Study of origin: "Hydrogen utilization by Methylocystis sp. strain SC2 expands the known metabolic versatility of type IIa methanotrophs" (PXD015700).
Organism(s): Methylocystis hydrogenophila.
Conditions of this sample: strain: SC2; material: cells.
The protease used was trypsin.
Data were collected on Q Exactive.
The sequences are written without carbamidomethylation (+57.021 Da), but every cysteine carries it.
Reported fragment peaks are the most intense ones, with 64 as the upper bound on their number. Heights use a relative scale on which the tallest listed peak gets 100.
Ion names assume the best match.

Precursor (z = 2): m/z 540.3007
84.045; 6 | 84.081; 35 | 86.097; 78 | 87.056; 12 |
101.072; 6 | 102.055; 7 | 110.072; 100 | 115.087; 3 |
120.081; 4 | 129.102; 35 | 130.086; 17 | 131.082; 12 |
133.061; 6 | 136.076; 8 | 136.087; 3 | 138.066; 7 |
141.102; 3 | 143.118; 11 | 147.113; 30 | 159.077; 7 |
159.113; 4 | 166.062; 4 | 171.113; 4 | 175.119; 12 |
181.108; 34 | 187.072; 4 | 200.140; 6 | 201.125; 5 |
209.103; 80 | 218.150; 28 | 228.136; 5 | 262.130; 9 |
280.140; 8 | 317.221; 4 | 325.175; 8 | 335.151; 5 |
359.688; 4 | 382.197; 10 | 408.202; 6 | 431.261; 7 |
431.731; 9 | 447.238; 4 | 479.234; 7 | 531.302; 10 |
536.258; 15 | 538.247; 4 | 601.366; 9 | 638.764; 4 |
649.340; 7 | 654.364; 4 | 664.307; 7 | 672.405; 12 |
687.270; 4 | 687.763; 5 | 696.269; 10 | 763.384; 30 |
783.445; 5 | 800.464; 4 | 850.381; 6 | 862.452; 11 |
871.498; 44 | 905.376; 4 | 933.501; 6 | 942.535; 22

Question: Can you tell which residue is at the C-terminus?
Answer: That is lysine (K).

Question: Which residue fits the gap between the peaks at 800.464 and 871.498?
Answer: Subtraction gives 71.034, which matches the residue mass of alanine (A) (71.037).

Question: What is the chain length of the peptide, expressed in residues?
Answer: 11 residues long.

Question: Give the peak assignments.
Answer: y1 +K 147.113; y2 +A 218.150; y3 +V 317.221; y4 +N 431.261; y6 +GL 601.366; y7 +A 672.405; y8 +Q 800.464; y9 +A 871.498; y10 +A 942.535; b2 +HA 209.103; b3 +A 280.140; b4 +Q 408.202; b5 +A 479.234; b6 +G 536.258; b7 +L 649.340; b7 2+ 325.175; b8 +N 763.384; b8 2+ 382.197; b9 +V 862.452; b9 2+ 431.731; b10 +A 933.501; y1-H2O 129.102; y1-NH3 130.086; y2-H2O 200.140; y2-NH3 201.125; y8-NH3 783.445; b3-H2O 262.130; a2 181.108; parent-H2O 2+ 531.302; internal GL-CO 143.118; internal GL 171.113; internal LN 228.136; immonium Q-NH3 84.045; immonium K-NH3 84.081; immonium L/I 86.097; immonium N 87.056; immonium Q 101.072; immonium H 110.072

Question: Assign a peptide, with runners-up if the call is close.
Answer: HAAQAGLNVAK, probability 99%

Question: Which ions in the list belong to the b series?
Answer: b2, b3, b4, b5, b6, b7, b8, b9 and b10.

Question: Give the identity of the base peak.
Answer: The ion immonium H accounts for m/z 110.072: the immonium ion of histidine.

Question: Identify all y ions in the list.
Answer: y1, y2, y3, y4, y6, y7, y8, y9 and y10.